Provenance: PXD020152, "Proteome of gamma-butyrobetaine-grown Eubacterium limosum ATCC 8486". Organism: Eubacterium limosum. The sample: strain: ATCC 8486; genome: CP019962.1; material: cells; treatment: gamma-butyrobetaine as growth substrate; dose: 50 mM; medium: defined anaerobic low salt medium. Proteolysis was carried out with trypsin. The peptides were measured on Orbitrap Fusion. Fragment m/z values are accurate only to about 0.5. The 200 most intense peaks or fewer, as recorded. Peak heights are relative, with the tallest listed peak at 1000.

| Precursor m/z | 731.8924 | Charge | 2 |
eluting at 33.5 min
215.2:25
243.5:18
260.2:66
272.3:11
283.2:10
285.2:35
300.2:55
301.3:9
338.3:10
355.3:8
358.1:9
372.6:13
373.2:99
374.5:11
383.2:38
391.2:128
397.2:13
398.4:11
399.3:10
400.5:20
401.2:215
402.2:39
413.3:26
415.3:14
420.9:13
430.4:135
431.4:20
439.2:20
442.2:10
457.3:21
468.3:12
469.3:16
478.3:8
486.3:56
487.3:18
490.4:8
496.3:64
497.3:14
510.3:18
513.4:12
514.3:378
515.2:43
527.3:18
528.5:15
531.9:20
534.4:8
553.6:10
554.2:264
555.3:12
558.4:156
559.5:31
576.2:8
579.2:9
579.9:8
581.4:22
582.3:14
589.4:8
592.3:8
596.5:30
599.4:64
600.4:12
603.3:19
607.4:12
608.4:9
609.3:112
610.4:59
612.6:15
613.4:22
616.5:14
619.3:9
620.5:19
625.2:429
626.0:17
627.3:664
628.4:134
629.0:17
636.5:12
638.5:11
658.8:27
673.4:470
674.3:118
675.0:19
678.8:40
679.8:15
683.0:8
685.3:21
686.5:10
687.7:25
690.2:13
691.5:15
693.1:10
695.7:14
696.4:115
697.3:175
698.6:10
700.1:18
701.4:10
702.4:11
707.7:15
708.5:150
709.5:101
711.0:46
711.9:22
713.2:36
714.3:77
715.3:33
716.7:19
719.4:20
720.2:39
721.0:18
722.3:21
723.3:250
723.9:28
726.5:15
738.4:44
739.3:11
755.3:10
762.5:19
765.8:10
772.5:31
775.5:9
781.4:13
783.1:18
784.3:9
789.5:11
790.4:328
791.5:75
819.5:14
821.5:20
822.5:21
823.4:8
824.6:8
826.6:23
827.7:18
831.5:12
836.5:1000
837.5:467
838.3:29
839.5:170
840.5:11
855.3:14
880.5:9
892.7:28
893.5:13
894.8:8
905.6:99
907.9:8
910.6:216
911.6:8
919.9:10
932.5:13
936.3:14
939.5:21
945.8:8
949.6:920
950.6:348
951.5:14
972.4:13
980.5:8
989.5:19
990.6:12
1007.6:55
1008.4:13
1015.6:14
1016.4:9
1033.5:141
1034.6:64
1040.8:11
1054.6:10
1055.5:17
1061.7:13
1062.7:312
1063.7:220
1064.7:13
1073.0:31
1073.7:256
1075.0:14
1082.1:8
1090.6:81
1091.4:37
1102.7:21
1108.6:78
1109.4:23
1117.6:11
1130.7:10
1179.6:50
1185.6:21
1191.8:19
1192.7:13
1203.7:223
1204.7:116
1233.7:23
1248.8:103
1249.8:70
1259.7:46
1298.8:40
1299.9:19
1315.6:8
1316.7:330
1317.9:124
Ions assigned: 260.2 y2 +IK, 430.4 y4 +GL, 558.4 y5 +Q, 673.4 y6 +D, 836.5 y7 +Y, 949.6 y8 +L, 1062.7 y9 +I, 531.9 y9++, 596.5 y10++ +E, 1248.8 y11 +G, 625.2 y11++, 215.2 b2 +DV, 401.2 b4 +GE, 514.3 b5 +I, 627.3 b6 +L, 790.4 b7 +Y, 905.6 b8 +D, 1033.5 b9 +Q, 1090.6 b10 +G, 1203.7 b11 +L, 1316.7 b12 +I, 413.3 y4-NH3, 383.2 b4-H2O, 496.3 b5-H2O, 609.3 b6-H2O, 772.5 b7-H2O, 1185.6 b11-H2O, 1298.8 b12-H2O, 486.3 a5, 599.4 a6, 373.2 a4 or y3, 723.3 precursor-H2O++, 402.2 b4 M+1, 431.4 y4 M+1, 497.3 b5-H2O M+1, 515.2 b5 M+1, 559.5 y5 M+1, 610.4 b6-H2O M+1, 628.4 b6 M+1, 674.3 y6 M+1, 791.5 b7 M+1, 837.5 y7 M+1, 950.6 y8 M+1, 1034.6 b9 M+1, 1063.7 y9 M+1, 1091.4 b10 M+1, 1204.7 b11 M+1, 1249.8 y11 M+1, 1299.9 b12-H2O M+1, 1317.9 b12 M+1
Peptide call: DVGEILYDQGLIK
Conf.: very strong, 99%
Molecular formula: C66H107N15O22
Monoisotopic mass: 1461.7715 Da
Precursor mass error: -0.9 ppm
Bond coverage: 11 of 12
Measured neutral mass: 1461.770 Da